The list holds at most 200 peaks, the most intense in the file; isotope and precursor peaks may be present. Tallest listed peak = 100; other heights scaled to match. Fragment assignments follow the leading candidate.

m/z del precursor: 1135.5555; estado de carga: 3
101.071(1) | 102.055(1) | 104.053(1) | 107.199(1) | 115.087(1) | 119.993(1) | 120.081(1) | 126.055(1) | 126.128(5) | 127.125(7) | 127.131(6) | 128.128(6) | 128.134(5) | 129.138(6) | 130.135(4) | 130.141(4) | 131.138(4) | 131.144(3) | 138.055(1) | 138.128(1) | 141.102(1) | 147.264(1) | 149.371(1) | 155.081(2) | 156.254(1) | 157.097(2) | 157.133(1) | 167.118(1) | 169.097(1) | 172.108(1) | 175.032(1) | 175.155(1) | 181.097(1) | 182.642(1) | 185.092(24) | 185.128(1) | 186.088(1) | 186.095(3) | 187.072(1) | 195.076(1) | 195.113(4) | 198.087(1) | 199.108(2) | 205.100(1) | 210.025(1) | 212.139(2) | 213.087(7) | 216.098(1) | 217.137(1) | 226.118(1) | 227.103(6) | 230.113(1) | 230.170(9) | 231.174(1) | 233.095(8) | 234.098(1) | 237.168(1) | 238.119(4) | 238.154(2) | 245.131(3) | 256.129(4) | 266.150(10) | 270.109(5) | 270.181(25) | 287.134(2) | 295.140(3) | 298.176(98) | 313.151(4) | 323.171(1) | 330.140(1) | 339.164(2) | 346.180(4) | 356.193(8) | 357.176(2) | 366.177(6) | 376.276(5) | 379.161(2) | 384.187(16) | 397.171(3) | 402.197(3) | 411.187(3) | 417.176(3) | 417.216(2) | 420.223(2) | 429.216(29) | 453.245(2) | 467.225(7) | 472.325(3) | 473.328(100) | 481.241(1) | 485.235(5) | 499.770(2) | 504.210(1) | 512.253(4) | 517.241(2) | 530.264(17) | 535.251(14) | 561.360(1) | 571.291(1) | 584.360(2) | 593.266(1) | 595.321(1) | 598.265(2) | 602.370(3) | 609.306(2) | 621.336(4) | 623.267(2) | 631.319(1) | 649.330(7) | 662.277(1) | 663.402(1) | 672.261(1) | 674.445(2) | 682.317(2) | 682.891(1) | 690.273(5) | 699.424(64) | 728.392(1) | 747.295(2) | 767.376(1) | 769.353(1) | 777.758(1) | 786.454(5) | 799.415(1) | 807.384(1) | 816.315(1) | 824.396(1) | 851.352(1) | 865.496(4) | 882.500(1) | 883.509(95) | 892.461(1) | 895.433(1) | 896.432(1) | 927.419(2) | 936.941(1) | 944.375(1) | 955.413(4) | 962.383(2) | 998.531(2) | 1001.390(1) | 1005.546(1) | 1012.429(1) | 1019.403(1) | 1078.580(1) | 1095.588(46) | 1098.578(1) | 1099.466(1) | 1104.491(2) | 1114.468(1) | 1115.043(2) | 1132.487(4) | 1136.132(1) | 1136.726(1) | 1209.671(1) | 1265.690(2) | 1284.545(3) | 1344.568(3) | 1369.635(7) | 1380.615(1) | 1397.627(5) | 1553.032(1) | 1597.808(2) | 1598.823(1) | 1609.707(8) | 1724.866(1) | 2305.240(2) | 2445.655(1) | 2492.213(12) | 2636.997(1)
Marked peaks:
y1 +K(tmt): 376.276
y2 +P: 473.328
y2^2+: 237.168
y3 +E: 602.370
y4 +P: 699.424
y5 +S: 786.454
y6 +P: 883.509
y7 +D: 998.531
y7^2+: 499.770
y8 +P: 1095.588
y10 +GL: 1265.690
y23: 2492.213
b2 +(ac)-AA: 185.092
b3 +L: 298.176
b4 +M: 429.216
b5 +T: 530.264
y3-H2O: 584.360
y6-H2O: 865.496
b5-H2O: 512.253
b6-H2O: 609.306
b8-H2O: 767.376
b9-H2O: 824.396
b10-H2O: 895.433
a2: 157.097
a3: 270.181
AP-CO internal: 141.102
PG internal: 155.081
AL-CO internal: 157.133
PP-CO internal: 167.118
AP internal: 169.097
TP-H2O internal: 181.097
AL internal: 185.128
QG internal: 186.088
GE internal: 187.072
PP internal: 195.113
SQ-H2O internal: 198.087
TP internal: 199.108
MT-CO internal: 205.100
PD internal: 213.087
SQ internal: 216.098
LM-CO internal: 217.137
GAP internal: 226.118
PE internal: 227.103
TGA internal: 230.113
MT internal: 233.095
TPG-H2O internal: 238.119
LM internal: 245.131
TPG internal: 256.129
APP internal: 266.150
PGD internal: 270.109
GTGA internal: 287.134
PGTG internal: 313.151
GAPP internal: 323.171
GSQG internal: 330.140
LMT internal: 346.180
TPGT internal: 357.176
PGTGA internal: 384.187
PDPS internal: 397.171
PSPE internal: 411.187
PGDF internal: 417.176
ALMT internal: 417.216
PPAPG internal: 420.223
PGTGAP internal: 481.241
PGDFS internal: 504.210
PPAPGD internal: 535.251
PDPSPE internal: 623.267
Q immonium: 101.071
E immonium: 102.055
M immonium: 104.053
F immonium: 120.081
cleaved tag: 230.170
reporter: 126.128
reporter: 127.125
reporter: 127.131
reporter: 128.128
reporter: 128.134
reporter: 129.138
reporter: 130.135
reporter: 130.141
reporter: 131.138
reporter: 131.144
b2 isotope: 186.095
cleaved tag isotope: 231.174
MT internal isotope: 234.098
Leading candidate: (ac)-AALMTPGTGAPPAPGDFSGEGSQGLPDPSPEPK(tmt)
Chance of being right: 90%
Mods: acetylation on the N-terminus and a TMT 6/10/11-plex tag on K33 | Calculated monoisotopic mass: 3403.6445 Da | Matched intensity: 82% | Taxon: Homo sapiens | Neutral mass: 3403.645 Da

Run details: The sample material stems from Homo sapiens. The sample: material: esophageal biopsy; multiplexed: Barrett's esophagus, paired adjacent normal and non-Barrett's control biopsies. Cleaved with trypsin. Recorded on Q Exactive HF-X. Fragments with a clear isotope pattern were recalculated as singly charged ions.